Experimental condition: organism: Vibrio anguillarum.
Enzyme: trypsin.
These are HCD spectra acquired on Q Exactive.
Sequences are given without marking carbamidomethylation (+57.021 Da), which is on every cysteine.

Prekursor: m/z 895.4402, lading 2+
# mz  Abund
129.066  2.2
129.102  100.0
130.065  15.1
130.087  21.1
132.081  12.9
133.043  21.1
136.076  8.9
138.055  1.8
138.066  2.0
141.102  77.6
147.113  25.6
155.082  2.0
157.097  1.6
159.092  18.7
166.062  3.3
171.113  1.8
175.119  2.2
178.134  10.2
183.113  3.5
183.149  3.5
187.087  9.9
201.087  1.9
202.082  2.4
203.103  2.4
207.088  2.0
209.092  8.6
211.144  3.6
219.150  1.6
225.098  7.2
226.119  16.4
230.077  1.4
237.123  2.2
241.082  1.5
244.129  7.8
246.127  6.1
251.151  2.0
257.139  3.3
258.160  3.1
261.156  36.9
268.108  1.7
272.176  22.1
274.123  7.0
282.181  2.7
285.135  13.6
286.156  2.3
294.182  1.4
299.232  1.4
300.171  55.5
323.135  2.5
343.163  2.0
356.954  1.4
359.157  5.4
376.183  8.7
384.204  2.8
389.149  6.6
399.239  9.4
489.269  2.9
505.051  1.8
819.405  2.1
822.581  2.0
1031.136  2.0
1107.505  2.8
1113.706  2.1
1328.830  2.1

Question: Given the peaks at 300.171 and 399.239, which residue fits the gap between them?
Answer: They sit 99.068 apart, and that matches valine (V) (residue mass 99.068).

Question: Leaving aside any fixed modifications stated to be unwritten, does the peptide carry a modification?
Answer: No modification to report.

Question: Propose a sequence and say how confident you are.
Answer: IWVFHSNSGLCLDNK, 0.99

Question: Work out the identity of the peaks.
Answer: 147.113 is y1+, 261.156 is y2+, 376.183 is y3+, 489.269 is y4+, 819.405 is y7+, 1107.505 is y10+, 300.171 is b2+, 399.239 is b3+, 129.102 is y1-H2O+, 130.087 is y1-NH3+, 244.129 is y2-NH3+, 359.157 is y3-NH3+, 272.176 is a2+, 343.163 is internal LDN, 384.204 is internal VFH, 389.149 is internal CLD, 133.043 is imm. C(cam), 159.092 is imm. W

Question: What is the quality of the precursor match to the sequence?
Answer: Calculated m/z 895.4381 implies an error of +2.3 ppm.

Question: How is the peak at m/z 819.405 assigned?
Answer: The annotation at m/z 819.405 is y7+, which stands for the last 7 residues (GLCLDNK), charge 1+.